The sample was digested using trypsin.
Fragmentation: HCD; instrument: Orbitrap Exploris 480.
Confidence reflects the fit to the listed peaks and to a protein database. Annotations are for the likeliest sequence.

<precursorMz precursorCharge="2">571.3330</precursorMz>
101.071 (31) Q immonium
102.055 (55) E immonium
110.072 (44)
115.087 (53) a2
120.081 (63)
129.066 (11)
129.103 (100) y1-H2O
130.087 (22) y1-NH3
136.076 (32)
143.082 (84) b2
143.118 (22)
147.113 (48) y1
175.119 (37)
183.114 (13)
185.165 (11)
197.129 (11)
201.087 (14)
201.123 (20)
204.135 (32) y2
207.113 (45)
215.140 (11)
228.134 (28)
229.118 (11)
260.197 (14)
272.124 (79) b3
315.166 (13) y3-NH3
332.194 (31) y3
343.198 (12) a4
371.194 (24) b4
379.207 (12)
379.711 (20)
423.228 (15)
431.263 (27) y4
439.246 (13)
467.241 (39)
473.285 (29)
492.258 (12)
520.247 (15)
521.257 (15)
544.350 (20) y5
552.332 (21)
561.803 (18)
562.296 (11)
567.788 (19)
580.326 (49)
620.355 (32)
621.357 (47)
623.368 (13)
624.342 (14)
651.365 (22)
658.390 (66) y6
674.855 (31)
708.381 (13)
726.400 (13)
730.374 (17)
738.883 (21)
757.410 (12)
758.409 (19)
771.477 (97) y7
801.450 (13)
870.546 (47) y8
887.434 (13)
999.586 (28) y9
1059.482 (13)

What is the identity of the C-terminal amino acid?
K, that is, lysine.

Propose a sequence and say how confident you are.
AAEVLNLVQGK, 99%

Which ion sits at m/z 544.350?
m/z: 544.350 | Ion: y5 | Description: the last 5 residues (LVQGK), charge 1+

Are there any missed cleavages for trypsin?
Missed cleavages: none.